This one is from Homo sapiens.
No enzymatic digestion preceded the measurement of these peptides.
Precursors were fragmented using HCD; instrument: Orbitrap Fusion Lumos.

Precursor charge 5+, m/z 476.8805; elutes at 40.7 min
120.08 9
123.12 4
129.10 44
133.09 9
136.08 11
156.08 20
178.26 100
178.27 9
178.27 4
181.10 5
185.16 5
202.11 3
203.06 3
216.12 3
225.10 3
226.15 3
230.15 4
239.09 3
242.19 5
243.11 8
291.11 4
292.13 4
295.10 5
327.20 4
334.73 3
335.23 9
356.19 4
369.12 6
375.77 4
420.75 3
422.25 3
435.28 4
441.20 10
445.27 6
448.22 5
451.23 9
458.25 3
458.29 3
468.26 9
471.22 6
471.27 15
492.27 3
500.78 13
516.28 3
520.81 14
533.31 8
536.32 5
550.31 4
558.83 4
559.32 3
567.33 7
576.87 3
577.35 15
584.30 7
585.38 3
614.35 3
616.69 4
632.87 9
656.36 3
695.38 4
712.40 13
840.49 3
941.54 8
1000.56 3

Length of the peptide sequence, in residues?
Residues: 21.

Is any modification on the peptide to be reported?
No, there is none to report.

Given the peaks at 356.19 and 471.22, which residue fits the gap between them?
The gap is 115.03, which matches aspartate (D), residue mass 115.03.

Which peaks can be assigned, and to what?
[(156.08, "y1 +H"), (243.11, "y2 +S"), (356.19, "y3 +L"), (471.22, "y4 +D"), (584.30, "y5 +I"), (712.40, "y6 +K"), (840.49, "y7 +K"), (420.75, "y7++"), (941.54, "y8 +T"), (471.27, "y8++"), (520.81, "y9++ +V"), (577.35, "y10++ +I"), (616.69, "y17+++"), (242.19, "b2 +IK"), (533.31, "b4 +YQ"), (1000.56, "b9"), (500.78, "b9++"), (550.31, "b10++ +V"), (614.35, "b11++ +Q"), (225.10, "y2-H2O"), (632.87, "y11-NH3++"), (516.28, "b4-NH3"), (492.27, "b9-NH3++"), (468.26, "int. PKGGQ"), (567.33, "int. PKGGQV"), (136.08, "immonium Y")]

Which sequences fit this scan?
IKYQPKGGQVQIVTKKIDLSH (98%)